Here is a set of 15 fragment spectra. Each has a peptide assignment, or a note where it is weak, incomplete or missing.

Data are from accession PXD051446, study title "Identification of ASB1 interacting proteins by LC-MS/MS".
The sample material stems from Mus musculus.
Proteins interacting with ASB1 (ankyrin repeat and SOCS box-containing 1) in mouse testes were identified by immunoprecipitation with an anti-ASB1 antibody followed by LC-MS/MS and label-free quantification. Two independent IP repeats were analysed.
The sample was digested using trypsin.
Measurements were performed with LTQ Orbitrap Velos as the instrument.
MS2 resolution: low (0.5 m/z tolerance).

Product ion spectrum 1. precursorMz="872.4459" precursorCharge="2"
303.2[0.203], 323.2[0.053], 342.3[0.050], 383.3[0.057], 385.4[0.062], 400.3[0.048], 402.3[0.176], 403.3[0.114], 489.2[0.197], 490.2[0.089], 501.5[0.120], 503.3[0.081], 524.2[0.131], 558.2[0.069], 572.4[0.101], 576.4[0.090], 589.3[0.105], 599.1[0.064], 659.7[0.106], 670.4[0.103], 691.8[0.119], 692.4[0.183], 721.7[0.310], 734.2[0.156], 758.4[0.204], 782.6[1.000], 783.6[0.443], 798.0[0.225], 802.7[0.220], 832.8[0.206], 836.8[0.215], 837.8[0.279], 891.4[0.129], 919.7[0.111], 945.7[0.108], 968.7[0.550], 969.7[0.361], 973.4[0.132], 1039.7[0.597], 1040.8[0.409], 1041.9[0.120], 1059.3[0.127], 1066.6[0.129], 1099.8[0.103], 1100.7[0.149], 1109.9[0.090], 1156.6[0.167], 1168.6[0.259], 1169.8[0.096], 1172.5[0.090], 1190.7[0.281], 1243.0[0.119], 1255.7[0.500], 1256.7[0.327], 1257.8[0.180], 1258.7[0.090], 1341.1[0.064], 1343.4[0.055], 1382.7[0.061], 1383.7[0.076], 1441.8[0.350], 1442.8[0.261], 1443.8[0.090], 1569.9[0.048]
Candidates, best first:
1. C[+71.0371]QWSEADAPLAVVKR [favoured]
Peak identities: y(2) 303.2; y(3) 402.3; y(4) 501.5; y(5) 572.4; y(7) 782.6; y(9) 968.7; y(10) 1039.7; y(11) 1168.6; y(12) 1255.7; y(13) 1441.8; y(13)++ 721.7; b(3) 489.2; b(7) 891.4; b(10) 1172.5; y(3)-NH3 385.4; b(4)-H2O 558.2; b(6)-H2O 758.4; y(7) iso1 783.6; y(9) iso1 969.7; y(10) iso1 1040.8; y(12) iso1 1256.7; y(13) iso1 1442.8

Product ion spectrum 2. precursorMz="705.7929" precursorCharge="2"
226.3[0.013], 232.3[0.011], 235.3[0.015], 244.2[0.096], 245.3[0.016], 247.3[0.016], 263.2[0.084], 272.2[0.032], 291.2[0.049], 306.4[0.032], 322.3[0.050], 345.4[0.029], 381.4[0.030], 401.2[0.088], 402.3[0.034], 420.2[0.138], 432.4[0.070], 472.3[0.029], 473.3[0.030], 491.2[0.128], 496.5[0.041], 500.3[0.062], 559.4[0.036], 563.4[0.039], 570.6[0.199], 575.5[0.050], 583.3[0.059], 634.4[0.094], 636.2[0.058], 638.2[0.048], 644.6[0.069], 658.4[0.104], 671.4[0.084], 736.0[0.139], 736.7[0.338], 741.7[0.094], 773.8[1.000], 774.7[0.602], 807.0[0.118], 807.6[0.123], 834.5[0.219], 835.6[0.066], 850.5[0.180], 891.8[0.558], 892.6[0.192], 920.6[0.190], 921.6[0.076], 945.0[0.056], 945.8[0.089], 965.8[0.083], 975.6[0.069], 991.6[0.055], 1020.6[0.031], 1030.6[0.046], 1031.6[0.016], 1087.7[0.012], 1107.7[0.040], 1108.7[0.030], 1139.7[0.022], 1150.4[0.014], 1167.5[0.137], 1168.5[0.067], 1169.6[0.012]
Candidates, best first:
1. C[+39.9949]FEAFDNYHPK [probable]
Calculated monoisotopic mass: 1409.5710 Da; Precursor mass error: +0.1 ppm; Bond coverage: 8 of 10; Source protein: Piwi-like protein 2 (Piwil2, Q8CDG1)
Peak identities: y(2) 244.2; y(3) 381.4; y(5) 658.4; y(7) 920.6; y(8) 991.6; y(8)++ 496.5; y(10)++ 634.4; b(2) 291.2; b(3) 420.2; b(4) 491.2; b(5) 638.2; b(8) 1030.6; b(9) 1167.5; y(2)-H2O 226.3; b(4)-H2O 473.3; a(2) 263.2; y(7) iso1 921.6; b(8) iso1 1031.6; b(9) iso1 1168.5

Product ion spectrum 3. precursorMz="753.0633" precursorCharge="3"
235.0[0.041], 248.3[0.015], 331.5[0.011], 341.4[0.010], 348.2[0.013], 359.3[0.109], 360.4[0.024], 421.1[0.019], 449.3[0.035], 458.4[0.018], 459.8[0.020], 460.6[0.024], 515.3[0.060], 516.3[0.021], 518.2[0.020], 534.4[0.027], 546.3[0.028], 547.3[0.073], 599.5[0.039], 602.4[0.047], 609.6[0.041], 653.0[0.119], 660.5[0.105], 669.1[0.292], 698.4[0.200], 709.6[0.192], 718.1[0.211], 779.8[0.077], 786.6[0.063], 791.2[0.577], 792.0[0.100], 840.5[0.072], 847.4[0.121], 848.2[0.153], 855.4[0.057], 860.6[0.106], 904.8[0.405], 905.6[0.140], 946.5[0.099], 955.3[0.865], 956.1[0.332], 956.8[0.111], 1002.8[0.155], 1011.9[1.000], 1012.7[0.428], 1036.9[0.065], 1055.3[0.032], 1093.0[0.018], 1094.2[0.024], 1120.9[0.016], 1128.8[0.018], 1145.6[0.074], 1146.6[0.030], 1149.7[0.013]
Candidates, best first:
1. AYLTNLYLSADSEKVQEAIK picked at isotope +1 [probable]
2. AYLTN[+0.9840]LYLSADSEKVQEAIK [outside chance]
The 1 Da shift has two readings: isotope or deamidation.
Calculated monoisotopic mass: 2255.1685 Da; Bond coverage: 8 of 19; Source protein: Cytosolic 5'-nucleotidase 1B (Nt5c1b, Q91YE9)
Peak identities (first sequence): y(11)++ 609.6; y(12)++ 653.0; y(13)++ 709.6; y(14)++ 791.2; y(15)++ 847.4; y(16)++ 904.8; y(17)++ 955.3; y(18)++ 1011.9; b(2) 235.0; b(4) 449.3; b(5)-NH3 546.3; y(18)-H2O++ or y(18)-NH3++ 1002.8

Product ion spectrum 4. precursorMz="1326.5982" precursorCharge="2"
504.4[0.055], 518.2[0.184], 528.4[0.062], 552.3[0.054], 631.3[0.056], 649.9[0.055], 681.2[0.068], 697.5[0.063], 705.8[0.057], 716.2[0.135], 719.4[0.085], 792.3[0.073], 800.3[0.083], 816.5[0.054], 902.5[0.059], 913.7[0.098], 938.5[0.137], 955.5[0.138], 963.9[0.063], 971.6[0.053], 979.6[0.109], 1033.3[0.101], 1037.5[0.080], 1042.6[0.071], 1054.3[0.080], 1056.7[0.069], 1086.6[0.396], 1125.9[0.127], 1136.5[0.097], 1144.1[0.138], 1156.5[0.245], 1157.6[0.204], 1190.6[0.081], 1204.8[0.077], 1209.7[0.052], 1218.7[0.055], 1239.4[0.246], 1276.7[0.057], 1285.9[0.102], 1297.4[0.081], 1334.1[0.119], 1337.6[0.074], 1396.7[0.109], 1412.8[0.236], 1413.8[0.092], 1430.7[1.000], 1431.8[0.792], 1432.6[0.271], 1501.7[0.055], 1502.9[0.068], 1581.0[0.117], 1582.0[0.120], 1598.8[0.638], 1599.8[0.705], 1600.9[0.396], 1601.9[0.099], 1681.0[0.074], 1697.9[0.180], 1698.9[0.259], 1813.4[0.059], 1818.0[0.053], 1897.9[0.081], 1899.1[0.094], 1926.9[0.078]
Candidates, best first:
1. FAFDAC[+71.0371]NDVPAPPKESSASEGADQK [uncertain]
Peak identities: y(5) 518.2; y(10) 979.6; y(14) 1430.7; y(15) 1501.7; y(16) 1598.8; y(16)++ 800.3; y(17) 1697.9; y(19) 1926.9; y(19)++ 963.9; y(21)++ 1086.6; y(22)++ 1144.1; b(5) 552.3; b(8) 955.5; b(9) 1054.3; y(12)-H2O 1218.7; y(14)-H2O 1412.8; y(17)-NH3 1681.0; b(8)-NH3 938.5; b(9)-NH3 1037.5; y(14)++ or y(7)-H2O 716.2; y(14)-H2O iso1 1413.8; y(14) iso1 1431.8; y(16) iso1 1599.8

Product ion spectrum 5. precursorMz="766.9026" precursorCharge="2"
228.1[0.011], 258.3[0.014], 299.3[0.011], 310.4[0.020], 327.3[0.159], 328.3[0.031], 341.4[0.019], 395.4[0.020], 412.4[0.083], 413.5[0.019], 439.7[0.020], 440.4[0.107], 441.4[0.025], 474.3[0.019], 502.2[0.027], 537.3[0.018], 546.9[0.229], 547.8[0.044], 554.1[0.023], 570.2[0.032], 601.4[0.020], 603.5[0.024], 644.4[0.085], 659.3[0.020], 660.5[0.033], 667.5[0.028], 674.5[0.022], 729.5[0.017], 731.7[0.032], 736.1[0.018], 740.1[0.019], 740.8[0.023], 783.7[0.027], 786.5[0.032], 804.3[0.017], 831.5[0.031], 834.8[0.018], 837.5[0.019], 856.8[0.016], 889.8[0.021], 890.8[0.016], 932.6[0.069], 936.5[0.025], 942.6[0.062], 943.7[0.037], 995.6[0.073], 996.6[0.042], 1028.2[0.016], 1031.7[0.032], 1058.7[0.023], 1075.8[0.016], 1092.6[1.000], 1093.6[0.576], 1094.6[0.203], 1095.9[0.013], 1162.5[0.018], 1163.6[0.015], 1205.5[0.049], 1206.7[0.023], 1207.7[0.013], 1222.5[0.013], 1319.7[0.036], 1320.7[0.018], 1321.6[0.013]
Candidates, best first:
1. VLNLPPN[+0.9840]TIMEYK [favoured]
2. VLN[+0.9840]LPPNTIMEYK [outside chance]
Positional isomers that this scan does not fully resolve.
Peak identities (first sequence): y(4) 570.2; y(9) 1093.6; b(3) 327.3; b(4) 440.4; a(4) 412.4; b(4) iso1 441.4

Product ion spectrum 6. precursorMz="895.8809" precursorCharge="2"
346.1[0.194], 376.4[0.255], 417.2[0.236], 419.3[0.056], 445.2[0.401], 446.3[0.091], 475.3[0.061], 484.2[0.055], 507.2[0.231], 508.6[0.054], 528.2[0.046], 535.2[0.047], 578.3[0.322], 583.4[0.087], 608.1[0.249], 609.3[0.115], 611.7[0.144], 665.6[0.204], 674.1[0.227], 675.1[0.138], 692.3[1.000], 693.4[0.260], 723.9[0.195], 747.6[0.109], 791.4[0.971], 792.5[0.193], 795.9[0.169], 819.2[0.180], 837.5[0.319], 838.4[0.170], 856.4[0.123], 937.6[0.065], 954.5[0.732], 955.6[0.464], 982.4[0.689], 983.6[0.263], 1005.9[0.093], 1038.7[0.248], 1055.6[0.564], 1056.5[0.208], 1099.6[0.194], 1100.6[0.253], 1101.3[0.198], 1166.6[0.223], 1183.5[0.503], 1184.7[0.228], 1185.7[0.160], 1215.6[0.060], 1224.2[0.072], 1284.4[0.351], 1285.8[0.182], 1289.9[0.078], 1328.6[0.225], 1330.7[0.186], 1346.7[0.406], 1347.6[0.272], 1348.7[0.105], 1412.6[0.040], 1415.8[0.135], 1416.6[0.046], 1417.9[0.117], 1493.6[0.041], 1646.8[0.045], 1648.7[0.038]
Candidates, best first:
1. C[+39.9949]MAVYQTYVNAMNDK [favoured]
Peak identities: y(3) 376.4; y(4) 507.2; y(5) 578.3; y(6) 692.3; y(7) 791.4; y(8) 954.5; y(9) 1055.6; y(9)++ 528.2; y(10) 1183.5; y(11) 1346.7; y(11)++ 674.1; b(3) 346.1; b(4) 445.2; b(7) 837.5; b(9) 1099.6; y(8)-NH3 937.6; y(10)-NH3 1166.6; y(10)-H2O++ 583.4; b(8)-H2O 982.4; a(4) 417.2; b(4) iso1 446.3; y(6) iso1 693.4; y(7) iso1 792.5; b(7) iso1 838.4; y(8) iso1 955.6; y(9) iso1 1056.5; y(10) iso1 1184.7; y(11) iso1 1347.6

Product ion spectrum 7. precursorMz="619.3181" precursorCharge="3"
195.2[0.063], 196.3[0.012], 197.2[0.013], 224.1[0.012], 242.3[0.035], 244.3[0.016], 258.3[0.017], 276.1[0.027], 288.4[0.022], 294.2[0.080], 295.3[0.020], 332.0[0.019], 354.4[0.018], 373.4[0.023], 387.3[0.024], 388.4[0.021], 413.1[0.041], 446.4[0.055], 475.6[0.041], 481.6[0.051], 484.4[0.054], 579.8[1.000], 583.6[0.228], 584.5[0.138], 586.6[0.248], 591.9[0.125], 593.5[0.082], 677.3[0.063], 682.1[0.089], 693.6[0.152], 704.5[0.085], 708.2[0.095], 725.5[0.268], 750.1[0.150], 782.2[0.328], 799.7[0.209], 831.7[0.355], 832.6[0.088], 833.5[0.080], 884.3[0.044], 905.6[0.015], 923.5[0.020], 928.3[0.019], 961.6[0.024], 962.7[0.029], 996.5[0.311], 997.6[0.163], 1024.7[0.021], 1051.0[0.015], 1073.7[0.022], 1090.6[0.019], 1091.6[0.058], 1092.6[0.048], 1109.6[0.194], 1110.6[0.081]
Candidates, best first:
1. GHVIPR[+28.0313]GGM[+15.9949]QAGFGGQSR [favoured]
Peak identities: y(7) 708.2; y(15)++ 782.2; y(16)++ 831.7; b(2) 195.2; b(3) 294.2; b(9)++ 475.6; b(3)-H2O 276.1

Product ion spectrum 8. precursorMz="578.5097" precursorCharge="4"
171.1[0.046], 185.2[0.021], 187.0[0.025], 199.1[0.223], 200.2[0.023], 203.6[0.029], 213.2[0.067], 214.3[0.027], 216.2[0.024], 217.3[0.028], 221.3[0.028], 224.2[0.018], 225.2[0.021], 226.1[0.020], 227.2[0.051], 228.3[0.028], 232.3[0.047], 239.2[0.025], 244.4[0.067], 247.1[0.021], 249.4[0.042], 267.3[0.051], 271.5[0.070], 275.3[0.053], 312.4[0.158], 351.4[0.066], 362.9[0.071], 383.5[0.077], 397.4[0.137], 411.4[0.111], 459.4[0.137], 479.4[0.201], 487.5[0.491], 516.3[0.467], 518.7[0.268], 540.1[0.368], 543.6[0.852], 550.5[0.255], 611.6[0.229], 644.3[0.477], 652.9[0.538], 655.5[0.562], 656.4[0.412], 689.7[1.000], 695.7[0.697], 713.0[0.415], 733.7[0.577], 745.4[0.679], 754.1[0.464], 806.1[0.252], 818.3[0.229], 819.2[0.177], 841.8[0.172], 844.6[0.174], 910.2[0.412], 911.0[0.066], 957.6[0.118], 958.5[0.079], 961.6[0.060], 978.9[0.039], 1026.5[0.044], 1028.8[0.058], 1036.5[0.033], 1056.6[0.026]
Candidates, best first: unidentified

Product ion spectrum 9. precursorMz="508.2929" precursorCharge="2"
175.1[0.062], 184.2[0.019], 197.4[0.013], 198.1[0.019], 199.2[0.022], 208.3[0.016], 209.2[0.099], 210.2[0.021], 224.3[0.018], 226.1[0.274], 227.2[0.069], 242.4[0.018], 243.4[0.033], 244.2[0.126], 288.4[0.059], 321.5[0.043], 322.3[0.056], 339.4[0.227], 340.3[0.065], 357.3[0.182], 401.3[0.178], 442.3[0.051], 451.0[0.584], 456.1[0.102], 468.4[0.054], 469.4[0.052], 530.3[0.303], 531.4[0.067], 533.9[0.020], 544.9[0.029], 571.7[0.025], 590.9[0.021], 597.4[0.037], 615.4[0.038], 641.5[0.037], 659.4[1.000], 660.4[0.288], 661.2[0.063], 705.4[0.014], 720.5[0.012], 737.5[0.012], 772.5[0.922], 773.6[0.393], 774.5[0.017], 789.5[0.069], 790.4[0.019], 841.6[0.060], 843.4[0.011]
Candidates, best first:
1. DKLEEILR [probable]
Calculated monoisotopic mass: 1014.5710 Da; Precursor mass error: +0.3 ppm; Bond coverage: 7 of 7
Peak identities: y(1) 175.1; y(2) 288.4; y(3) 401.3; y(4) 530.3; y(5) 659.4; y(6) 772.5; y(7)++ 451.0; b(2) 244.2; b(3) 357.3; b(5) 615.4; b(7) 841.6; y(5)-H2O 641.5; b(2)-H2O 226.1; b(3)-H2O 339.4; b(4)-H2O 468.4; b(5)-H2O 597.4; y(4) iso1 531.4; y(5) iso1 660.4; y(6) iso1 773.6

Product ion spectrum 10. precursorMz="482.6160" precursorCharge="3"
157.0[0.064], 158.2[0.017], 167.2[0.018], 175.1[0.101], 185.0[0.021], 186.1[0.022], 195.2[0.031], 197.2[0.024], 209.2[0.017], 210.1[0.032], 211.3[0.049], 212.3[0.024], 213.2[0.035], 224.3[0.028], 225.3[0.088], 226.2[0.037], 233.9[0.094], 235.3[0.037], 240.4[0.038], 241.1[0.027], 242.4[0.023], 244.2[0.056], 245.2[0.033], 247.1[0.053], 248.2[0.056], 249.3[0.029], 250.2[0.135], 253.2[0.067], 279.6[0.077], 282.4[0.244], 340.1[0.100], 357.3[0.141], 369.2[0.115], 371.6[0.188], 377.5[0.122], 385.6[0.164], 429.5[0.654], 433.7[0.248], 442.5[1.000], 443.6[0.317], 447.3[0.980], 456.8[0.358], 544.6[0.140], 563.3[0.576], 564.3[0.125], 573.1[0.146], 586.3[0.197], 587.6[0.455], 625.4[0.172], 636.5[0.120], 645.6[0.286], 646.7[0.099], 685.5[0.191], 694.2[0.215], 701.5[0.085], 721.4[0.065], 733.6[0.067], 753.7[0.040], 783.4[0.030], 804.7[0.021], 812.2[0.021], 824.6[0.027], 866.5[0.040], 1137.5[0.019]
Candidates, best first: unassigned

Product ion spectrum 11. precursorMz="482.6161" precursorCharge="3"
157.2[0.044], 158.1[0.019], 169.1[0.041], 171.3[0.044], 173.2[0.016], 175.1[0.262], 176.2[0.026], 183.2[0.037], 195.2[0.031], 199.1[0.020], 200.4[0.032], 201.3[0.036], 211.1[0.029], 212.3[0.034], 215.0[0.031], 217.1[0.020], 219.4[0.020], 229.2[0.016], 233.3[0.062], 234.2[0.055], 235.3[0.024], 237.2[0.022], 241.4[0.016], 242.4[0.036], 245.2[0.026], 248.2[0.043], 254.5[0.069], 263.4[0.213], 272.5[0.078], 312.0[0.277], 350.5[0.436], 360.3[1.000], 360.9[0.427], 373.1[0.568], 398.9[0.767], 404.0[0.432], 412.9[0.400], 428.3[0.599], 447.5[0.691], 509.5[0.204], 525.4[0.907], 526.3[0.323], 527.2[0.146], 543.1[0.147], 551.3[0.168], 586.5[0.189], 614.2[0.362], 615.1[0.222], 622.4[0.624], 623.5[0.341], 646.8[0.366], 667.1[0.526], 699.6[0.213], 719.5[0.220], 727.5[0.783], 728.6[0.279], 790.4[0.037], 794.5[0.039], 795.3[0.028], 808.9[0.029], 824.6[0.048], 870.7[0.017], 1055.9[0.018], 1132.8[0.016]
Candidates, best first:
1. LSE[+14.0157]GRGLPPPPRR [uncertain]
2. LSEGR[+14.0157]GLPPPPRR [outside chance]
Positional isomers that this scan does not fully resolve.
Source protein: Scaffold attachment factor B1 (Safb, D3YXK2)
Peak identities (first sequence): y(1) 175.1; y(3) 428.3; y(4) 525.4; y(4)++ 263.4; y(5) 622.4; y(5)++ 312.0; y(6) 719.5; y(6)++ 360.3; y(12)++ 667.1; b(2) 201.3; b(6) 614.2; b(7) 727.5; b(8) 824.6; b(8)++ 412.9; y(1)-H2O 157.2; b(2)-H2O 183.2; y(4) iso1 526.3; b(7) iso1 728.6

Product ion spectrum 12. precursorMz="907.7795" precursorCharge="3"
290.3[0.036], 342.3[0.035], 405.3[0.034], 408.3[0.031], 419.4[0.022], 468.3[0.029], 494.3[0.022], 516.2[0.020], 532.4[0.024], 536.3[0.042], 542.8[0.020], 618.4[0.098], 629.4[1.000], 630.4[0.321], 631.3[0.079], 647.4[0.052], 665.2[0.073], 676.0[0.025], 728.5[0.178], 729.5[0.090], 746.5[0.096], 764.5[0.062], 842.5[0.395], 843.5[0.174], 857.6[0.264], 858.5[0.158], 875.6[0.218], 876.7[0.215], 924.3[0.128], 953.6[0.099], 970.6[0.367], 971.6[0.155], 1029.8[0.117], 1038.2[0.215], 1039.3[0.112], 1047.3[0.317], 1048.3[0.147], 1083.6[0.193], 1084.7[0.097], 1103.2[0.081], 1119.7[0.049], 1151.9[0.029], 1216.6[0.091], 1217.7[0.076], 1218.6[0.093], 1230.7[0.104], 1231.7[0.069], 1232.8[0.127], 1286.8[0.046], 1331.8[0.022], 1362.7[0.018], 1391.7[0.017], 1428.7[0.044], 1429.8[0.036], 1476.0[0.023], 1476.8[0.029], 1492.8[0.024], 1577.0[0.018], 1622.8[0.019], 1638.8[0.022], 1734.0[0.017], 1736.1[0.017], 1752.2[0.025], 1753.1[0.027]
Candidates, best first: no peptide assigned

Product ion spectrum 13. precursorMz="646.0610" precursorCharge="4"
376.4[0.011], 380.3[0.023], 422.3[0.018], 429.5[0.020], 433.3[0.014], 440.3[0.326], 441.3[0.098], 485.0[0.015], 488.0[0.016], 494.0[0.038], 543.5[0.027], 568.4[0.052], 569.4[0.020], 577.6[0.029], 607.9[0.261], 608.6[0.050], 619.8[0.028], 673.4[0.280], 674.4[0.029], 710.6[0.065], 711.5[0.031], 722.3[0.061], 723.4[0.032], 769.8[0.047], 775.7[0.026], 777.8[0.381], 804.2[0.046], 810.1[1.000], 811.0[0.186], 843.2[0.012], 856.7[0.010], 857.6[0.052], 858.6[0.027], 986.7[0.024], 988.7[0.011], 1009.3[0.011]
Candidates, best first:
1. LQTQPPSLSGQPPMYSGTLDC[+57.0215]FR picked at isotope +1 [probable]
Calculated monoisotopic mass: 2579.2148 Da; Bond coverage: 2 of 22; Source protein: Mitochondrial carnitine/acylcarnitine carrier protein (Slc25a20, Q9Z2Z6)
Peak identities: y(12)++ 722.3; b(5) 568.4; y(13)-H2O++ or y(13)-NH3++ 777.8

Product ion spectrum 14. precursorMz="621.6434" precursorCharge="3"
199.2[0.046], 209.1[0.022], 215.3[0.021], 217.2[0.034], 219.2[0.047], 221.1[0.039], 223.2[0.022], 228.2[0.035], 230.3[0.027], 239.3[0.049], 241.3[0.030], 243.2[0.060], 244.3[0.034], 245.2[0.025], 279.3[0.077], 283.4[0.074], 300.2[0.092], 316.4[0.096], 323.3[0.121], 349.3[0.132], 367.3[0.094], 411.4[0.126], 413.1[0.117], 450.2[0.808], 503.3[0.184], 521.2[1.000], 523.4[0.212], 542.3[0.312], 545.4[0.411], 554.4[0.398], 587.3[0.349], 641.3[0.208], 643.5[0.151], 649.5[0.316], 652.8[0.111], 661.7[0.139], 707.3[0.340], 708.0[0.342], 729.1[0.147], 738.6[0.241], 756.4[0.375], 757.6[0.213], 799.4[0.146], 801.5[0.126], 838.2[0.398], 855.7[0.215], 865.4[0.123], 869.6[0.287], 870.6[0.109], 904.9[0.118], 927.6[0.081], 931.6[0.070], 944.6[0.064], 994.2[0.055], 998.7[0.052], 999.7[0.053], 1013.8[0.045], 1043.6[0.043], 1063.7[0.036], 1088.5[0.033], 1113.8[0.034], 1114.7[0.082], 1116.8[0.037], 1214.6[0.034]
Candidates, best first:
1. VAELETLLEDTQATC[+57.0215]R[+14.0157] [probable]
Calculated monoisotopic mass: 1861.9091 Da; Precursor mass error: -0.4 ppm; Bond coverage: 13 of 15; Source protein: Centrosomal protein of 85 kDa (Cep85, Q8BMK0)
Peak identities: y(2) 349.3; y(3) 450.2; y(4) 521.2; y(5) 649.5; y(7) 865.4; y(9)++ 554.4; y(11)++ 661.7; b(3) 300.2; b(4) 413.1; b(5) 542.3; b(6) 643.5; b(7) 756.4; b(8) 869.6; b(9) 998.7; b(10) 1113.8; b(11) 1214.6; b(13)++ 707.3; b(15)++ 838.2; y(4)-H2O 503.3; y(9)-H2O++ 545.4; b(7)-H2O 738.6; b(7) iso1 757.6; b(8) iso1 870.6

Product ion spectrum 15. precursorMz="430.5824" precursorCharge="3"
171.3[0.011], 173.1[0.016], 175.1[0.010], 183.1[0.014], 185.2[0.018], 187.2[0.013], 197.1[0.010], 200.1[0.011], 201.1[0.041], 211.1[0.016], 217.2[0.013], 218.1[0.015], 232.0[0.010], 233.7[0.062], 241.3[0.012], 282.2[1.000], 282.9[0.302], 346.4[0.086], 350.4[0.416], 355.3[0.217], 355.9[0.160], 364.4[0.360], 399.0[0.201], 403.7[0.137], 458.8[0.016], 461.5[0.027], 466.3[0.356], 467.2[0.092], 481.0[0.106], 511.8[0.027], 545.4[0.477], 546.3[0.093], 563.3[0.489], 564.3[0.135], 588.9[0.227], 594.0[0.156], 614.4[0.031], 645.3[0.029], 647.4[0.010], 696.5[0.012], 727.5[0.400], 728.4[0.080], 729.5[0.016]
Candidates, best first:
1. LSEGR[+14.0157]GLPPPPR [favoured]
2. LSE[+14.0157]GRGLPPPPR [outside chance]
Positional isomers that this scan does not fully resolve.
Source protein: Scaffold attachment factor B1 (Safb, D3YXK2)
Peak identities (first sequence): y(4) 466.3; y(4)++ 233.7; y(5) 563.3; y(5)++ 282.2; y(9)++ 481.0; y(10)++ 545.4; y(11)++ 588.9; b(2) 201.1; b(6) 614.4; b(7) 727.5; b(7)++ 364.4; b(9)++ 461.5; b(7)-H2O++ 355.3; b(8)-H2O++ 403.7; y(4) iso1 467.2; y(5) iso1 564.3; b(7) iso1 728.4